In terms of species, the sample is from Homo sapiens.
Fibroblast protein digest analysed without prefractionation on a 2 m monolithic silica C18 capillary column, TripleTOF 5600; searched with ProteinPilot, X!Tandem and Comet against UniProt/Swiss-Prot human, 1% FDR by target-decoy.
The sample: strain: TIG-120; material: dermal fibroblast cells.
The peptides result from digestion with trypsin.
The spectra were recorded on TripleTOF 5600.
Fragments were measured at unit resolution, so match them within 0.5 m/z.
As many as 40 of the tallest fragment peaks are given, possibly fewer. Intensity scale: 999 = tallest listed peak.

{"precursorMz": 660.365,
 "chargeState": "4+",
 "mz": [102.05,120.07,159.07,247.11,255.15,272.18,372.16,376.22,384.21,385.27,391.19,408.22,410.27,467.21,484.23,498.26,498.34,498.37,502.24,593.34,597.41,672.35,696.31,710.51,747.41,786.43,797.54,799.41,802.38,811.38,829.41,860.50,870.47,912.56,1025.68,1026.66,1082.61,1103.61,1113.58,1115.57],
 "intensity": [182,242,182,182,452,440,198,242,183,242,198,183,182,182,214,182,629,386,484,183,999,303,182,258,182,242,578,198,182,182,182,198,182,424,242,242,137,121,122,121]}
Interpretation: TGGSAQPETPYSGPGLLIDSLVLLPR (90%)
Modifications: none
Molecular formula: C118H192N30O38
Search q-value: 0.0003
Peak assignments:
y2	272.18
y3	385.27
y4	498.34
y5	597.41
y6	710.51
y7	797.54
y8	912.56
y9	1025.68
b2	159.07
b6	502.24
b9	829.41
y2-17	255.15
b6-18	484.23
b9-18	811.38